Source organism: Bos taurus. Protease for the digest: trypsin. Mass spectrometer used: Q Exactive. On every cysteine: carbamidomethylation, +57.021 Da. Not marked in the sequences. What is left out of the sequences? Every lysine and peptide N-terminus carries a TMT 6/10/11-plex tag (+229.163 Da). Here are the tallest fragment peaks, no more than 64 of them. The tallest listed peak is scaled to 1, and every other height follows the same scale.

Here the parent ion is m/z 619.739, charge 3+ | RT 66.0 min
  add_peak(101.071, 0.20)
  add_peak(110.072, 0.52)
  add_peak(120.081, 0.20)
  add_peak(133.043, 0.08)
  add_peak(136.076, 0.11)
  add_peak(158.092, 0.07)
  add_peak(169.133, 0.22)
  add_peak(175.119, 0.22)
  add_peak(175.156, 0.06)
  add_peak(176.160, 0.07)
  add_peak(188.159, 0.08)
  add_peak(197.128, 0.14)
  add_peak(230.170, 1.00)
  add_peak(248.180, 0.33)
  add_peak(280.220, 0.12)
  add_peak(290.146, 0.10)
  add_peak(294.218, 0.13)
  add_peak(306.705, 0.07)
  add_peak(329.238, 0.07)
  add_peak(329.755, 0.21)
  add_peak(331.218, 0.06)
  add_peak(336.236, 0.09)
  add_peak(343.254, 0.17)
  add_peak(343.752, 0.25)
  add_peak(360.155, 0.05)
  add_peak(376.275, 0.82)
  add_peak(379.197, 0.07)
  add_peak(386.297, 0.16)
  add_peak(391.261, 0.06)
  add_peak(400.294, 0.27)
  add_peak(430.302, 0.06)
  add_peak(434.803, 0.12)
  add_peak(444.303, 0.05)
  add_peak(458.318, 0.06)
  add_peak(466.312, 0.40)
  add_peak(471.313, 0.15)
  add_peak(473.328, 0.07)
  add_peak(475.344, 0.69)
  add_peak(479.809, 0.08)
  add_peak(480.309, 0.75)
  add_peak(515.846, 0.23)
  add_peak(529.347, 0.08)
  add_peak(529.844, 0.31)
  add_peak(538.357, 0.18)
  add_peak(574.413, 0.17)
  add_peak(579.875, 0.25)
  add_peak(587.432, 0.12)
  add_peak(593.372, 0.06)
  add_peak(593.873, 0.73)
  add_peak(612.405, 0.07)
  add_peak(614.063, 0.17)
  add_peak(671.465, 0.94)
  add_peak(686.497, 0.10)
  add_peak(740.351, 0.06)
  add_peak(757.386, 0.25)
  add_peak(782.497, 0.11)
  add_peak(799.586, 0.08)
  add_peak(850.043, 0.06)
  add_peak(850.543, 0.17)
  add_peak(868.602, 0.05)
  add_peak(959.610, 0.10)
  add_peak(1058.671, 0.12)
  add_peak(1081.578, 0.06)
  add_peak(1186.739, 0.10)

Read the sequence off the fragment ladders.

From precursor m/z 619.739 and charge 3+, the neutral mass comes to 1856.195 Da.

We read the y series from the C-terminus, starting from water plus a proton (19.018):
y1 376.275: +357.257 = K(+229.16)
y2 475.344: +99.069 = V
y3 574.413: +99.069 = V
y4 671.465: +97.052 = P
Last y ion to MH+: 1185.74 = a gap, not read here

b ions, from the N-terminus, starting at a proton (1.007):
b1 587.432: +586.425 = K(+229.16) with the terminal +229.16
b2 686.497: +99.065 = V
b3 799.586: +113.089 = L/I
b4 959.610: +160.024 = C(+57.02)
b5 1058.671: +99.061 = V
b6 1186.739: +128.068 = Q

The matched peptide reads KVICVQPVVK and has a calculated mass of 1856.189 Da. Note that the steps do not separate L from I.

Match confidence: 99%
Interpreted peaks:
m/z 230.170: cleaved tag
m/z 671.465: y4
m/z 376.275: y1
m/z 480.309: b4^2
m/z 593.873: b6^2
m/z 475.344: y2
m/z 529.844: b5^2
m/z 400.294: b3^2
m/z 343.752: b2^2
m/z 169.133: internal-PV-CO
m/z 101.071: imm(Q)
m/z 574.413: y3
m/z 614.063: prec-NH3^3
m/z 197.128: internal-PV
m/z 294.218: b1^2
m/z 1058.671: b5
m/z 587.432: b1
m/z 782.497: y5-NH3
m/z 959.610: b4
m/z 686.497: b2
m/z 1186.739: b6
m/z 336.236: y4^2
m/z 799.586: b3
m/z 133.043: imm(C(cam))
m/z 458.318: y2-NH3